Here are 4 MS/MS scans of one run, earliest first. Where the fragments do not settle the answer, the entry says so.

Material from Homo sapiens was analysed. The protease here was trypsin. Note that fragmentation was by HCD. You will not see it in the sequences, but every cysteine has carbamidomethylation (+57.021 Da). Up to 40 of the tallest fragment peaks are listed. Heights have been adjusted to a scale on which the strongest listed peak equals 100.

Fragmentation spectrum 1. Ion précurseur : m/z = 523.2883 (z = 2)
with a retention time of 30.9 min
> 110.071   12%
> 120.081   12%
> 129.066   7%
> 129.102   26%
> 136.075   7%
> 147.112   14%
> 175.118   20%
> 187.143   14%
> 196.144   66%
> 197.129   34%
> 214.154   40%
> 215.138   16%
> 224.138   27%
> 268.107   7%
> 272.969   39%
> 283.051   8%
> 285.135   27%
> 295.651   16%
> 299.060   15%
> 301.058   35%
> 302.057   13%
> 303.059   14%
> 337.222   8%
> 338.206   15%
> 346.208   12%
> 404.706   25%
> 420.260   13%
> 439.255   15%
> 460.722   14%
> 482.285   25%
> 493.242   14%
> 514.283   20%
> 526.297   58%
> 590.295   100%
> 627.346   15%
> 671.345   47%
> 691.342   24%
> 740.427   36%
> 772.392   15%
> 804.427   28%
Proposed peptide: QILTPM(+15.99)AQK
ID confidence: 99%
Chemical formula: C45H80N12O14S; Backbone bonds with an ion: 6 of 8; From protein: Pumilio homolog 3 (PUM3, Q15397); Protein's organism: Homo sapiens
Peak assignments:
> 110.071   12% none
> 120.081   12% none
> 129.066   7% none
> 129.102   26% y1-H2O
> 136.075   7% none
> 147.112   14% y1
> 175.118   20% none
> 187.143   14% none
> 196.144   66% none
> 197.129   34% none
> 214.154   40% a2
> 215.138   16% none
> 224.138   27% b2-H2O
> 268.107   7% none
> 272.969   39% none
> 283.051   8% none
> 285.135   27% none
> 295.651   16% y5 2+
> 299.060   15% none
> 301.058   35% none
> 302.057   13% none
> 303.059   14% none
> 337.222   8% b3-H2O
> 338.206   15% b3-NH3
> 346.208   12% y3
> 404.706   25% none
> 420.260   13% none
> 439.255   15% b4-NH3
> 460.722   14% none
> 482.285   25% none
> 493.242   14% y4
> 514.283   20% precursor-H2O 2+
> 526.297   58% y5-CH4SO
> 590.295   100% y5
> 627.346   15% y6-CH4SO
> 671.345   47% none
> 691.342   24% y6
> 740.427   36% y7-CH4SO
> 772.392   15% none
> 804.427   28% y7

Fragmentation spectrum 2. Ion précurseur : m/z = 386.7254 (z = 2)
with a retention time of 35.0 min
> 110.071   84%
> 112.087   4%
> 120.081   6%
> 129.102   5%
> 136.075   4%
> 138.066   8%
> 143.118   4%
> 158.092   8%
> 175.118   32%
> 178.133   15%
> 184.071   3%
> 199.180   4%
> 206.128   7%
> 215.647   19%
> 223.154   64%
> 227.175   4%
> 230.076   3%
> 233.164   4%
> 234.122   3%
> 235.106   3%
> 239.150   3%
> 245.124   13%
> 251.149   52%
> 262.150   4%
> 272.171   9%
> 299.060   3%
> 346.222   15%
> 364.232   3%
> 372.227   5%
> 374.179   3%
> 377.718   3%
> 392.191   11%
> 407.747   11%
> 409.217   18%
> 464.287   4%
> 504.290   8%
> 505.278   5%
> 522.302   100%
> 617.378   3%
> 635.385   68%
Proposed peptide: HLIFSR
ID confidence: 99%
Chemical formula: C36H57N11O8; Backbone bonds with an ion: 5 of 5; From protein: DDB1- and CUL4-associated factor 1 (DCAF1, Q9Y4B6); Protein's organism: Homo sapiens
Peak assignments:
> 110.071   84% Imm-H
> 112.087   4% Imm-R-NH3
> 120.081   6% Imm-F
> 129.102   5% none
> 136.075   4% none
> 138.066   8% none
> 143.118   4% none
> 158.092   8% y1-NH3
> 175.118   32% y1
> 178.133   15% none
> 184.071   3% none
> 199.180   4% internal-LI-CO
> 206.128   7% none
> 215.647   19% none
> 223.154   64% a2
> 227.175   4% internal-LI
> 230.076   3% none
> 233.164   4% none
> 234.122   3% none
> 235.106   3% internal-FS
> 239.150   3% none
> 245.124   13% y2-NH3
> 251.149   52% b2
> 262.150   4% y2
> 272.171   9% none
> 299.060   3% none
> 346.222   15% b3-H2O
> 364.232   3% b3
> 372.227   5% none
> 374.179   3% none
> 377.718   3% precursor-H2O 2+
> 392.191   11% y3-NH3
> 407.747   11% none
> 409.217   18% y3
> 464.287   4% none
> 504.290   8% y4-H2O
> 505.278   5% y4-NH3
> 522.302   100% y4
> 617.378   3% y5-H2O
> 635.385   68% y5

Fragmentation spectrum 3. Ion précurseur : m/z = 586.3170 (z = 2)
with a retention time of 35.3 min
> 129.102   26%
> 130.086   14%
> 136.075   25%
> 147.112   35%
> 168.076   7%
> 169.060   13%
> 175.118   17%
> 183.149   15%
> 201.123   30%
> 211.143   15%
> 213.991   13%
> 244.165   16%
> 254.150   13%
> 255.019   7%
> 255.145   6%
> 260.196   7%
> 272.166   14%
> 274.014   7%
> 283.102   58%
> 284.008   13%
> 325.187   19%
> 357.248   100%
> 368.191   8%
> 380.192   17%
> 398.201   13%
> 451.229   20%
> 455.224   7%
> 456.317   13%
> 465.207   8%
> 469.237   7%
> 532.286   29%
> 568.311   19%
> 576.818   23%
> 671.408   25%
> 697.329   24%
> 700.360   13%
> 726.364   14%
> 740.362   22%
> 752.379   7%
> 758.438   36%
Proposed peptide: QGN(+0.98)LSSQVPLK
ID confidence: 65%
Close rivals: Q(+0.98)GNLSSQVPLK [35%]
From protein: DNA-dependent protein kinase catalytic subunit (PRKDC, P78527); Protein's organism: Homo sapiens
Peak assignments, taking the likeliest candidate:
> 129.102   26% y1-H2O
> 130.086   14% y1-NH3
> 136.075   25% none
> 147.112   35% y1
> 168.076   7% b2-H2O
> 169.060   13% b2-NH3
> 175.118   17% none
> 183.149   15% none
> 201.123   30% none
> 211.143   15% none
> 213.991   13% none
> 244.165   16% none
> 254.150   13% none
> 255.019   7% none
> 255.145   6% none
> 260.196   7% y2
> 272.166   14% none
> 274.014   7% none
> 283.102   58% b3-H2O
> 284.008   13% none
> 325.187   19% internal-QVP
> 357.248   100% y3
> 368.191   8% none
> 380.192   17% none
> 398.201   13% none
> 451.229   20% none
> 455.224   7% none
> 456.317   13% y4
> 465.207   8% none
> 469.237   7% none
> 532.286   29% none
> 568.311   19% none
> 576.818   23% none
> 671.408   25% y6
> 697.329   24% none
> 700.360   13% none
> 726.364   14% none
> 740.362   22% none
> 752.379   7% none
> 758.438   36% y7

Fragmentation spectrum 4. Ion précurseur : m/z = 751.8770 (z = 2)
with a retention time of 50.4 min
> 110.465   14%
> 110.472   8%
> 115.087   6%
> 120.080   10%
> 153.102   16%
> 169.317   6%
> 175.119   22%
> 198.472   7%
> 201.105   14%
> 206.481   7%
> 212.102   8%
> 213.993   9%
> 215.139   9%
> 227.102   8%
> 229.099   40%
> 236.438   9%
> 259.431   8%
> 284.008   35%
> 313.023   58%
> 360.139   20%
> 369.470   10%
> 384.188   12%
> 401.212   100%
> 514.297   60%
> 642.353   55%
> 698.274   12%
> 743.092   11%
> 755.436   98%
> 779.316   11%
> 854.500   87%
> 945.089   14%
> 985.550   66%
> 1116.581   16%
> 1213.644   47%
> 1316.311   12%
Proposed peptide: SSNPMMVLQLPER selected as M+1
ID confidence: 90%
Chemical formula: C63H108N18O20S2; Backbone bonds with an ion: 9 of 12; From protein: mRNA export factor RAE1 (RAE1, P78406); Protein's organism: Homo sapiens
Peak assignments:
> 110.465   14% none
> 110.472   8% none
> 115.087   6% none
> 120.080   10% none
> 153.102   16% none
> 169.317   6% none
> 175.119   22% y1
> 198.472   7% none
> 201.105   14% internal-PM-CO
> 206.481   7% none
> 212.102   8% internal-NP
> 213.993   9% none
> 215.139   9% none
> 227.102   8% internal-PE
> 229.099   40% internal-PM
> 236.438   9% none
> 259.431   8% none
> 284.008   35% none
> 313.023   58% none
> 360.139   20% internal-PMM
> 369.470   10% none
> 384.188   12% y3-NH3
> 401.212   100% y3
> 514.297   60% y4
> 642.353   55% y5
> 698.274   12% none
> 743.092   11% none
> 755.436   98% y6
> 779.316   11% none
> 854.500   87% y7
> 945.089   14% none
> 985.550   66% y8
> 1116.581   16% y9
> 1213.644   47% y10
> 1316.311   12% none